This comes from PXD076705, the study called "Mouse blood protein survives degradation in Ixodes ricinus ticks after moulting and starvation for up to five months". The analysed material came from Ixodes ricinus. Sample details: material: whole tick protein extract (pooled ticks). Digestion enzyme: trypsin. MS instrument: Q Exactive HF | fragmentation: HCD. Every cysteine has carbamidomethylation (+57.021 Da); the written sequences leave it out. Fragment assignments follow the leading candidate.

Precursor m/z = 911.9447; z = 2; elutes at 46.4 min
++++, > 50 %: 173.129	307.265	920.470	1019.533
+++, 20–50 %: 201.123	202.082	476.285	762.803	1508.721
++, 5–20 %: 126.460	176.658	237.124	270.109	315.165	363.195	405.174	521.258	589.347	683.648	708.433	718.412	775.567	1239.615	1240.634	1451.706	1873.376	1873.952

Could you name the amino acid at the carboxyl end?
The residue is arginine (R).

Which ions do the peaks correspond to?
| m/z | ion |
|---|---|
| 363.195 | y3 |
| 476.285 | y4 |
| 718.412 | y6 |
| 920.470 | y8 |
| 1019.533 | y9 |
| 1239.615 | y11 |
| 1451.706 | y13 |
| 1508.721 | y14 |
| 202.082 | b2 |
| 315.165 | b3 |
| 173.129 | internal SI-28 |
| 201.123 | internal SI |
| 270.109 | internal GPD |

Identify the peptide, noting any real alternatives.
NSIGPDGYVSDEIITSR (prob. 99%)

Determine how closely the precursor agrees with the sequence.
That is an error of +0.2 ppm, since the calculated m/z is 911.9445.

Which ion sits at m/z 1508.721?
Identity of m/z 1508.721: y14 - the last 14 residues (GPDGYVSDEIITSR), charge 1+.

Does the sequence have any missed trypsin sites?
No missed cleavages.